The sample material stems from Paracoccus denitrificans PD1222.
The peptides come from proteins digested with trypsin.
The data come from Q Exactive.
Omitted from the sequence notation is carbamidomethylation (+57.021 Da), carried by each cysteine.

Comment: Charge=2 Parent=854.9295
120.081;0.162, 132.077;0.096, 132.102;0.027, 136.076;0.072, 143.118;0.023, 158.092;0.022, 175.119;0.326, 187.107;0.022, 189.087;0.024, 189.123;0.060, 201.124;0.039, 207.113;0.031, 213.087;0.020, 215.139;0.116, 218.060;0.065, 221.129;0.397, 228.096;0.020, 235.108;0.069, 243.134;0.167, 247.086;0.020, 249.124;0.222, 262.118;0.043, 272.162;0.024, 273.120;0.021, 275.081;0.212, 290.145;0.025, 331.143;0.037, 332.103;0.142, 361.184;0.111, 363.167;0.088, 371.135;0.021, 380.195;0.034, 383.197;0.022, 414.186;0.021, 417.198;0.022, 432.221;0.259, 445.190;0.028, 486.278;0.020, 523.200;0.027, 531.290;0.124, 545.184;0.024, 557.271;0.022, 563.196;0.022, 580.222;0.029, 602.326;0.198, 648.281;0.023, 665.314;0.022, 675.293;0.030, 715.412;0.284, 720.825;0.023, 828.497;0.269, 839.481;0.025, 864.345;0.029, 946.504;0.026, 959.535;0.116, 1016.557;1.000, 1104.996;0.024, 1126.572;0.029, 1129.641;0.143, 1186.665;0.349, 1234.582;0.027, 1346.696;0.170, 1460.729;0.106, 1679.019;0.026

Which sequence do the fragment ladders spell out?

The precursor at m/z 854.9295, charge 2+, has a neutral mass of 1707.844 Da.

y series, C-terminal end first, starting from the mass of water plus a proton (19.018):
y1 175.119: +156.101 = R
y2 290.145: +115.026 = D
y3 361.184: +71.039 = A
y4 432.221: +71.037 = A
y5 531.290: +99.069 = V
y6 602.326: +71.036 = A
y7 715.412: +113.086 = L/I
y8 828.497: +113.085 = L/I
y9 959.535: +131.038 = M
y10 1016.557: +57.022 = G
y11 1129.641: +113.084 = L/I
y12 1186.665: +57.024 = G
y13 1346.696: +160.031 = C(+57.02)
y14 1460.729: +114.033 = N
Remaining mass between the last y ion and MH+: 248.12 = a gap that could be F + T

b series, read from the N-terminus, beginning at a proton (1.007):
b2 249.124: +248.117 = a gap that could be F + T
b3 363.167: +114.043 = N
b4 523.200: +160.033 = C(+57.02)
b5 580.222: +57.022 = G

Combined: {248.117}NCGLGMLLAVAADR. These steps give only the mass of each gap. Leu and Ile weigh the same, so both are written L.

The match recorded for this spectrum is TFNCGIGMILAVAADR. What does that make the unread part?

248.117 Da is TF, whose residues add up to 248.116.
Its calculated mass is 1707.844 Da, and the precursor gives 1707.844.

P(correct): 99%
Matched peaks: {"120.081": "imm(F)", "158.092": "y1-NH3", "175.119": "y1", "218.060": "int(CG)", "221.129": "a2", "247.086": "int(NC-CO)", "249.124": "b2", "262.118": "int(FN)", "273.120": "y2-NH3", "275.081": "int(NC)", "290.145": "y2", "331.143": "int(CGI)", "332.103": "int(NCG)", "361.184": "y3", "363.167": "b3", "432.221": "y4", "445.190": "int(NCGI)", "523.200": "b4", "531.290": "y5", "563.196": "b5-NH3", "580.222": "b5", "602.326": "y6", "675.293": "b6-H2O", "715.412": "y7", "828.497": "y8", "864.345": "b8-NH3", "959.535": "y9", "1016.557": "y10", "1129.641": "y11", "1186.665": "y12", "1346.696": "y13", "1460.729": "y14"}